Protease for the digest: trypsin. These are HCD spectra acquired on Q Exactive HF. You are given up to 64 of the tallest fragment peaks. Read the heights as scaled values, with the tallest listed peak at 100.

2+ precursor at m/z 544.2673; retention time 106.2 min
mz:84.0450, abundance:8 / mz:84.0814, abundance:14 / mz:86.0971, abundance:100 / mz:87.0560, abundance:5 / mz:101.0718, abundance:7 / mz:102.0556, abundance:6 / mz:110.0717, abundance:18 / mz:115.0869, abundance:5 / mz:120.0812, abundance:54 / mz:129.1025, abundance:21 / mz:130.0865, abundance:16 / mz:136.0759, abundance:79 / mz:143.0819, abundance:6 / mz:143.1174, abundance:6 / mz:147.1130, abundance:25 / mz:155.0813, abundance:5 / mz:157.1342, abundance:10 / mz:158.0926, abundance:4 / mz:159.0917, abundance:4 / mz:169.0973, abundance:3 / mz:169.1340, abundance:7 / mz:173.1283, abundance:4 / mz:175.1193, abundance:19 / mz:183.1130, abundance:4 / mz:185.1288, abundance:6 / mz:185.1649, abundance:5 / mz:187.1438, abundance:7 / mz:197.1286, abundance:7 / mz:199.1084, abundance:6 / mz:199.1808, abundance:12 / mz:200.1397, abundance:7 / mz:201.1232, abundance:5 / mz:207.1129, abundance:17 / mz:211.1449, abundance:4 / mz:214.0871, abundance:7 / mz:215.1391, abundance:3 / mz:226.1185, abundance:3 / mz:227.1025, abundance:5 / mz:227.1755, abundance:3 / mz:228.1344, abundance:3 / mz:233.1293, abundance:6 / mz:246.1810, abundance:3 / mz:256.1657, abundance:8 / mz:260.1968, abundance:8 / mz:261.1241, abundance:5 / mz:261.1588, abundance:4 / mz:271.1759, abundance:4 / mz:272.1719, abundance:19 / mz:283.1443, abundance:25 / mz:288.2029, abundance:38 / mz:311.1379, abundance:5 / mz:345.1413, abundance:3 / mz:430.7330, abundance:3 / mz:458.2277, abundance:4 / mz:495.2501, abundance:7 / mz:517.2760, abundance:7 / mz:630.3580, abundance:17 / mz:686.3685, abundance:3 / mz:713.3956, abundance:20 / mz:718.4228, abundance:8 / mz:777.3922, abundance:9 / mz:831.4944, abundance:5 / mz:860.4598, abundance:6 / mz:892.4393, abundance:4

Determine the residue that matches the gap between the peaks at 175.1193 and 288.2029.
Gap of 113.0836 observed, consistent with residue mass 113.0841 for leucine or isoleucine (L/I).

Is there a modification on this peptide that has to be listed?
Yes, modified as follows: oxidation on M3.

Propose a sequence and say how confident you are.
YFM(+15.99)LNDLR
Est. probability: 99%

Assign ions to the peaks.
immonium L/I: 86.0971
immonium N: 87.0560
immonium F: 120.0812
immonium Y: 136.0759
y1-NH3: 158.0926
y1: 175.1193
int. LN-CO: 200.1397
int. LN: 228.1344
y2-NH3: 271.1759
a2: 283.1443
y2: 288.2029
b2: 311.1379
y4: 517.2760
y5: 630.3580
y6-CH4SO: 713.3956
y6: 777.3922
y7-CH4SO: 860.4598

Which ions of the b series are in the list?
b2.